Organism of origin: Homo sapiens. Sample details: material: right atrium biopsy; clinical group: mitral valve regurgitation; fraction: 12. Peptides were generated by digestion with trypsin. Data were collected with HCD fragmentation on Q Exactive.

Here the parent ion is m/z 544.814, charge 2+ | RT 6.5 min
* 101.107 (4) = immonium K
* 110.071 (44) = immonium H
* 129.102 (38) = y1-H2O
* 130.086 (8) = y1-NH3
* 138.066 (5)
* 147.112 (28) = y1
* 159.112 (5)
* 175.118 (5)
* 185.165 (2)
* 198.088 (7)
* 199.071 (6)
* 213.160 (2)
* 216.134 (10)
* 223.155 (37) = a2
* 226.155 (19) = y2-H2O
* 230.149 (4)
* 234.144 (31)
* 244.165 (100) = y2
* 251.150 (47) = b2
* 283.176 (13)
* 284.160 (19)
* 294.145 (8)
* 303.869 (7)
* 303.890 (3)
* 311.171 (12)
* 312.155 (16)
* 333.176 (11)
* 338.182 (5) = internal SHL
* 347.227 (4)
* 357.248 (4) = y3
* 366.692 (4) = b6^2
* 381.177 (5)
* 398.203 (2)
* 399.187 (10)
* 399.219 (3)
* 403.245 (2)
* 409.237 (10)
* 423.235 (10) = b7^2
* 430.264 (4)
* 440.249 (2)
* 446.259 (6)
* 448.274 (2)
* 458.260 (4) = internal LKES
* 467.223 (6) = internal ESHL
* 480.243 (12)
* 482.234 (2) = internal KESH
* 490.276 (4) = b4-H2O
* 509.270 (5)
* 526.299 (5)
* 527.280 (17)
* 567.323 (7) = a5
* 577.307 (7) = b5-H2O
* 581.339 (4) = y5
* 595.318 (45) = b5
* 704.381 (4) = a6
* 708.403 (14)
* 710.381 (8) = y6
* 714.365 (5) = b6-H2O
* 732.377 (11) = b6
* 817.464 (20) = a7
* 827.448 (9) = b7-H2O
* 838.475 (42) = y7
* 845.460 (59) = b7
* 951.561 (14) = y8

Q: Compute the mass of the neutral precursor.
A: It is 1087.613 Da, since (m/z − 1.00728) × 2 gives that value.

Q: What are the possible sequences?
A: HLKESHLPK
How sure: 99%
Runners-up: -

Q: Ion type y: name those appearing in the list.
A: y1, y2, y3, y5, y6, y7 and y8.

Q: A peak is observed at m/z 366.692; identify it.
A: mz=366.692; ion=b6^2; description=the first 6 residues (HLKESH), charge 2+